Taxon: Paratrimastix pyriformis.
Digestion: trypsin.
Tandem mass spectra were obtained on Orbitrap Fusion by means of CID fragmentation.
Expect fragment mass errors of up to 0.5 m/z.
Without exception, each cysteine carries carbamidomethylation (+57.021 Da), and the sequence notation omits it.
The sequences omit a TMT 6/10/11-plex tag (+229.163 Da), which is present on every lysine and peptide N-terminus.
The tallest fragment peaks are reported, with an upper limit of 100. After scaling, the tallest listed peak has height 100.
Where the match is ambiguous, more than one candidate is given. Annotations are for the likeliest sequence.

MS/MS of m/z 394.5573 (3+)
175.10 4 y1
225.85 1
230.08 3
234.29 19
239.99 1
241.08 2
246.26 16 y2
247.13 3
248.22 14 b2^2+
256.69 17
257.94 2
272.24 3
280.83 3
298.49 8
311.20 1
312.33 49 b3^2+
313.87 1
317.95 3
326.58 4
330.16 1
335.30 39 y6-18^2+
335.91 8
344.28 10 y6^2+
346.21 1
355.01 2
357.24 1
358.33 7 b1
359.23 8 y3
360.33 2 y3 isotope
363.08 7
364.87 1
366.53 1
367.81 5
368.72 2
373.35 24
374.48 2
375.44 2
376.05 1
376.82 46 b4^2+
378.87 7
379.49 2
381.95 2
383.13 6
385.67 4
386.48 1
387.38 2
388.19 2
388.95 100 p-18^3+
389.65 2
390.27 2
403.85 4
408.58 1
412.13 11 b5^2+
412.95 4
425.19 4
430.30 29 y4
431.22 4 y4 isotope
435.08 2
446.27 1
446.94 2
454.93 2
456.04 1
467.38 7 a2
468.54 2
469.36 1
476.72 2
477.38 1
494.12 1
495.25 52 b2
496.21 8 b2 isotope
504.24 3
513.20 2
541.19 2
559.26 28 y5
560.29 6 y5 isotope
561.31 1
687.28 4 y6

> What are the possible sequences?
1. QHQEAIAR 99%

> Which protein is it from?
Dynein heavy chain 1 (PAPYR_1981, A0ABQ8UXC6), residues 1175 to 1182.